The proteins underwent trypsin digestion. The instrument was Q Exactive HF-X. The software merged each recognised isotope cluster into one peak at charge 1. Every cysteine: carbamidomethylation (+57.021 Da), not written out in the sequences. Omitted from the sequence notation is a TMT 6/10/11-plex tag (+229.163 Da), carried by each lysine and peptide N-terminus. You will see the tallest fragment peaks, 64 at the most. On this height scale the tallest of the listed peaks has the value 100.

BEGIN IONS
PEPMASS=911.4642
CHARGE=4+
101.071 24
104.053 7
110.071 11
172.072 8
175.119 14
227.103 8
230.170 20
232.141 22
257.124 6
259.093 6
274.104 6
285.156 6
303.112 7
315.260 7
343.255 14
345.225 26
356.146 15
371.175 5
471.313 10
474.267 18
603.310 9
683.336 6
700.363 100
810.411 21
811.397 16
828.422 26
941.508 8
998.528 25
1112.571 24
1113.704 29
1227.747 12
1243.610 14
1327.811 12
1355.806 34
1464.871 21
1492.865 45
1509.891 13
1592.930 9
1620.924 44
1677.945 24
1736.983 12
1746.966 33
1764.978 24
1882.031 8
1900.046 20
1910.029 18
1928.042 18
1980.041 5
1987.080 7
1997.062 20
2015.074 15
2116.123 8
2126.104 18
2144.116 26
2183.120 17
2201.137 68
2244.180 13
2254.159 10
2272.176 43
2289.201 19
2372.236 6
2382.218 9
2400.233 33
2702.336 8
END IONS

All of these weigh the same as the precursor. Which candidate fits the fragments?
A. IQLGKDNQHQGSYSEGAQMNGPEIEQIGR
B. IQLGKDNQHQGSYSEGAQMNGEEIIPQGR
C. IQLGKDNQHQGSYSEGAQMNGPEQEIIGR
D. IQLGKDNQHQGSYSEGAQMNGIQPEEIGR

Answer: D (IQLGKDNQHQGSYSEGAQMNGIQPEEIGR).

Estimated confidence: confident
Peak annotations: 175.119 (y(1)); 232.141 (y(2)); 345.225 (y(3)); 474.267 (y(4)); 603.310 (y(5)); 700.363 (y(6)); 828.422 (y(7)); 941.508 (y(8)); 998.528 (y(9)); 1112.571 (y(10)); 1243.610 (y(11)); 343.255 (b(1)); 471.313 (b(2)); 1113.704 (b(6)); 1227.747 (b(7)); 1355.806 (b(8)); 1492.865 (b(9)); 1620.924 (b(10)); 1677.945 (b(11)); 1764.978 (b(12)); 1928.042 (b(13)); 2015.074 (b(14)); 2144.116 (b(15)); 2201.137 (b(16)); 2272.176 (b(17)); 2400.233 (b(18)); 2702.336 (b(21)); 683.336 (y(6)-NH3); 810.411 (y(7)-H2O); 811.397 (y(7)-NH3); 1746.966 (b(12)-H2O); 1910.029 (b(13)-H2O); 1997.062 (b(14)-H2O); 2126.104 (b(15)-H2O); 2183.120 (b(16)-H2O); 2254.159 (b(17)-H2O); 2382.218 (b(18)-H2O); 315.260 (a(1)); 1327.811 (a(8)); 1464.871 (a(9)); 1592.930 (a(10)); 1736.983 (a(12)); 1900.046 (a(13)); 1987.080 (a(14)); 2116.123 (a(15)); 2244.180 (a(17)); 2372.236 (a(18)); 172.072 (NG internal); 227.103 (PE internal); 257.124 (GAQ internal); 259.093 (EE internal); 274.104 (SEG internal); 285.156 (NGI internal); 303.112 (MNG internal); 356.146 (PEE internal); 101.071 (immonium Q); 104.053 (immonium M); 110.071 (immonium H); 230.170 (tag ion)